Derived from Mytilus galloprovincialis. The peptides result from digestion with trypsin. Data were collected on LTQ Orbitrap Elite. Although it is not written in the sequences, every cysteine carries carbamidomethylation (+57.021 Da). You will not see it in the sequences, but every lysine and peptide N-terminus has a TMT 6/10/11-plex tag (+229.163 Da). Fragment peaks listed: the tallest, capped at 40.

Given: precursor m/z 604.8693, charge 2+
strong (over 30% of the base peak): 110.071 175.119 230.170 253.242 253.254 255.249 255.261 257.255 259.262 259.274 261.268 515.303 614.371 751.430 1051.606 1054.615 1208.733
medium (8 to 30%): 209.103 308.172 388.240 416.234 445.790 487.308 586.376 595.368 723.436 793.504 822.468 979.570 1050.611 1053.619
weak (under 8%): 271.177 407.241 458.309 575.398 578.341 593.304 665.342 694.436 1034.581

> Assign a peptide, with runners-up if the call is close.
GEVVHAVIR
ID confidence: secure, 99%

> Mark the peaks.
175.119 y1, 458.309 y4, 595.368 y5, 694.436 y6, 793.504 y7, 416.234 b2, 515.303 b3, 614.371 b4, 751.430 b5, 822.468 b6, 271.177 y2-17, 578.341 y5-17, 388.240 a2, 487.308 a3, 586.376 a4, 723.436 a5, 1208.733 prec, 308.172 internal-VHA, 407.241 internal-VVHA, 110.071 imm. H, 230.170 cleaved tag

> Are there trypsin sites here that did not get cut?
None present.

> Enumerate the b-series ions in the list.
b2, b3, b4, b5 and b6.